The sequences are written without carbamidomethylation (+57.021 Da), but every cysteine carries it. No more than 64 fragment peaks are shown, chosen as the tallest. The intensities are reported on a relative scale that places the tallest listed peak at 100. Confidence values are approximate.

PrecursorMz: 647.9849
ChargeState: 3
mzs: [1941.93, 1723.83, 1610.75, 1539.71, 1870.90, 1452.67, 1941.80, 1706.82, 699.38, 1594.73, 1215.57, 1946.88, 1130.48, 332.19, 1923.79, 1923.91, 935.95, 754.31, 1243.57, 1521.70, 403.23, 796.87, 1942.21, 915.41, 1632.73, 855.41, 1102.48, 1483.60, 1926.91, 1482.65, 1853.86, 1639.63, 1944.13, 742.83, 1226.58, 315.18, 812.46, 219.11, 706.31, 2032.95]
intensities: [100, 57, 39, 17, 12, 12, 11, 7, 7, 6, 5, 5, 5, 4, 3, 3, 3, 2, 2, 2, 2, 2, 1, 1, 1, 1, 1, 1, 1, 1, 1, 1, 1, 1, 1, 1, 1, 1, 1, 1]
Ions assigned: precursor = 1941.93, y_16 = 1723.83, y_15 = 1610.75, y_14 = 1539.71, y_17 = 1870.90, y_13 = 1452.67, y_7 = 699.38, a_11 = 1215.57, b_10 = 1130.48, b_3 = 332.19, y_17++ = 935.95, b_7 = 754.31, b_11 = 1243.57, y_14-H2O = 1521.70, y_15-H2O++ = 796.87, a_10 = 1102.48, y_17-NH3 = 1853.86, y_8 = 812.46, b_2 = 219.11
Potential peptides:
1. AFLASPEYVNLPINGNGK with a calcium ion in place of two protons (+37.947 Da) (unlocalised) (40%)
Precursor neutral mass: 1940.933 Da

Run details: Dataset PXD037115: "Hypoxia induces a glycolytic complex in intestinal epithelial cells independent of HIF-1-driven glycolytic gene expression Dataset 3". Source organism: Homo sapiens. Experimental condition: strain: Caco-2; material: cells. The proteins underwent trypsin digestion. Spectra were acquired on Q Exactive. The software merged each recognised isotope cluster into one peak at charge 1.